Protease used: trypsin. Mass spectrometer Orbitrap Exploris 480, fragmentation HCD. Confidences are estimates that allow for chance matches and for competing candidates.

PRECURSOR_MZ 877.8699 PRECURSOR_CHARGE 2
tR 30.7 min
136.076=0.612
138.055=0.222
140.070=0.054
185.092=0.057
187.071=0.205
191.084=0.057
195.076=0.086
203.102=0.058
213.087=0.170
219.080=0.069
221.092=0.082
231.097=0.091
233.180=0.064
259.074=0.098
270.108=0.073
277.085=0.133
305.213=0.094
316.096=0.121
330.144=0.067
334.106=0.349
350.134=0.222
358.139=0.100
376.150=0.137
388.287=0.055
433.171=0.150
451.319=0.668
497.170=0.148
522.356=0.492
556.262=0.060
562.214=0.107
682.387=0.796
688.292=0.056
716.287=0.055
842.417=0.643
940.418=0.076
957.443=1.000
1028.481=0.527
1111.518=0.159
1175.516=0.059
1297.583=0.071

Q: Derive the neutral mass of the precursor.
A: A neutral mass of 1753.725 Da follows from (m/z − 1.00728) × 2.

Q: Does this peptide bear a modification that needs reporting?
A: Affirmative: oxidation on M6, carbamidomethylation on C9, carbamidomethylation on C10 and a TMTpro tag on K12.

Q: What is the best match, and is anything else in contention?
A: ETYGEM[Oxidation]ADC[Carbamidomethyl]C[Carbamidomethyl]AK[TMTpro] (confidence 0.99)

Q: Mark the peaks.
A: 451.319 y1; 522.356 y2; 682.387 y3; 842.417 y4; 957.443 y5; 1028.481 y6; 1175.516 y7; 231.097 b2; 940.418 y5-NH3; 1111.518 y7-CH4SO; 1297.583 y9-CH4SO; 213.087 b2-H2O; 376.150 b3-H2O; 433.171 b4-H2O; 562.214 b5-H2O; 203.102 a2; 187.071 GE internal; 191.084 M[Oxidation]A-CO internal; 219.080 M[Oxidation]A internal; 221.092 YG internal; 259.074 EM[Oxidation]-H2O internal; 277.085 EM[Oxidation] internal; 316.096 GEM[Oxidation]-H2O internal; 334.106 GEM[Oxidation] internal; 350.134 YGE internal; 497.170 YGEM[Oxidation] internal; 136.076 immonium Y; 305.213 tag ion

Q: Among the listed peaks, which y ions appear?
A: y1, y2, y3, y4, y5, y6 and y7.